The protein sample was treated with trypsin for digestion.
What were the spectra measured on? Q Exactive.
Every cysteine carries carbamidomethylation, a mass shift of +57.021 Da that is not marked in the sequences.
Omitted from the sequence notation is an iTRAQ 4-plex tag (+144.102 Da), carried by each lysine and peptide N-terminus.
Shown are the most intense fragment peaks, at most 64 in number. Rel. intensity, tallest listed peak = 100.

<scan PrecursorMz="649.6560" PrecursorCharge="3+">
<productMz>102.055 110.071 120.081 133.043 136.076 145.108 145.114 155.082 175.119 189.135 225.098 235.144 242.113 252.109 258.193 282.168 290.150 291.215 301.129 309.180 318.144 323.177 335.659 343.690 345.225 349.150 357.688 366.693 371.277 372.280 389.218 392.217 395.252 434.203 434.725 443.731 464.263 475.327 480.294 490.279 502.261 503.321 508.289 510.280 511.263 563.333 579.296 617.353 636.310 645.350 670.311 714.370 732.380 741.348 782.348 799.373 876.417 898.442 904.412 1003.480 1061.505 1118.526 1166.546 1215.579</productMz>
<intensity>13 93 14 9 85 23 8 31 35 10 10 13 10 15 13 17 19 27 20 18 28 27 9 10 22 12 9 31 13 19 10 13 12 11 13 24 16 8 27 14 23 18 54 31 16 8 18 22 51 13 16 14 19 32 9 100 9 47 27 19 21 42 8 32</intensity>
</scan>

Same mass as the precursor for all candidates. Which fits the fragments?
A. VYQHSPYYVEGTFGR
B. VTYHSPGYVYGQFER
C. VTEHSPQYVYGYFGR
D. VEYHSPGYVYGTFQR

B
Per candidate, the matched b and y ions number 1 for A, 15 for B, 2 for C and 1 for D.

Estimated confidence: 99%
Assigned peaks: 799.373 y6, 110.071 immonium H, 136.076 immonium Y, 508.289 b3, 636.310 y5, 898.442 y7, 1118.526 y9, 175.119 y1, 1215.579 y10, 366.693 b5 2+, 155.082 int(PG), 318.144 int(PGY), 480.294 a3, 323.177 b4 2+, 443.731 b7 2+, 145.108 whole tag, 617.353 a4, 345.225 b2, 1061.505 y8, 301.129 int(YH), 290.150 y4 2+, 732.380 b5, 490.279 b3-H2O, 714.370 b5-H2O, 120.081 immonium F, 645.350 b4, 102.055 immonium E, 434.725 b7-H2O 2+, 349.150 int(YGQ), 434.203 y3-NH3, 242.113 int(SPG), 225.098 int(HS), 782.348 y6-NH3, 357.688 b5-H2O 2+